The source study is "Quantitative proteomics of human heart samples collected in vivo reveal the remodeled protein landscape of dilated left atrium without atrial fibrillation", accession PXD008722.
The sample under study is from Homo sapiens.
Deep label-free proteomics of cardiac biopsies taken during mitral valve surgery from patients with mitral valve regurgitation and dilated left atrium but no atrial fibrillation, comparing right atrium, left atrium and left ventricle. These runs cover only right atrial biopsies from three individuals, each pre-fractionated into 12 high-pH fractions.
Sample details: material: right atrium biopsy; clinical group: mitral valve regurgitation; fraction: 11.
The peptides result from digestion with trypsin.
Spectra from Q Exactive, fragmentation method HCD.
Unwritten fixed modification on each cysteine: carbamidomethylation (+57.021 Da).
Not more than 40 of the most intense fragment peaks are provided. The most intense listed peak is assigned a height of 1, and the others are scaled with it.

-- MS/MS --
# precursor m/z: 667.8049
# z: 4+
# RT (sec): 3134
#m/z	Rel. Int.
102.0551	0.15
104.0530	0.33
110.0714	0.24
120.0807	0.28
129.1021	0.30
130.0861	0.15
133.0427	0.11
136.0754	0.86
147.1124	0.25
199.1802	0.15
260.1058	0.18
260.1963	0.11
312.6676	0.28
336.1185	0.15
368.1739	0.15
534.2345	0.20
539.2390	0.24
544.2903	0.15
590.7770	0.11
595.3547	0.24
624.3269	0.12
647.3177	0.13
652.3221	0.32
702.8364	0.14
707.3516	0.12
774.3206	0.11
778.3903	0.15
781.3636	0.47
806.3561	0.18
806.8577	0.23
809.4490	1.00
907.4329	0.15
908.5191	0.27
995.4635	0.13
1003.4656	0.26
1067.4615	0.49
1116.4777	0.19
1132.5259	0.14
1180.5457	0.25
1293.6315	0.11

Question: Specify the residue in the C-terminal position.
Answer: Residue: lysine (K).

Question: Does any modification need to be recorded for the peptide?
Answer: Yes, this peptide has oxidation on M21.

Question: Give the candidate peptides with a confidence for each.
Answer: MVHNGIEYGDMQLICEAYHLM[+15.9949]K - 99%

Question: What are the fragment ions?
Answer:
* 147.1124 = y1
* 544.2903 = y4
* 707.3516 = y5
* 778.3903 = y6
* 907.4329 = y7
* 1067.4615 = y8
* 534.2345 = y8++
* 1180.5457 = y9
* 590.7770 = y9++
* 1293.6315 = y10
* 647.3177 = y10++
* 368.1739 = b3
* 539.2390 = b5
* 652.3221 = b6
* 781.3636 = b7
* 1116.4777 = b10
* 129.1021 = y1-H2O
* 130.0861 = y1-NH3
* 1003.4656 = y8-CH4SO
* 702.8364 = y11-NH3++
* 624.3269 = a6
* 260.1058 = internal-MQ
* 336.1185 = internal-YGD
* 102.0551 = imm E
* 104.0530 = imm M
* 110.0714 = imm H
* 133.0427 = imm C(cam)
* 136.0754 = imm Y

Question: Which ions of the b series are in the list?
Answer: b3, b5, b6, b7 and b10.

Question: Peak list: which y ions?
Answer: y1, y4, y5, y6, y7, y8, y9 and y10.

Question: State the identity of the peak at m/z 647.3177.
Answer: mz=647.3177; ion=y10++; description=the last 10 residues (LICEAYHLMK), charge 2+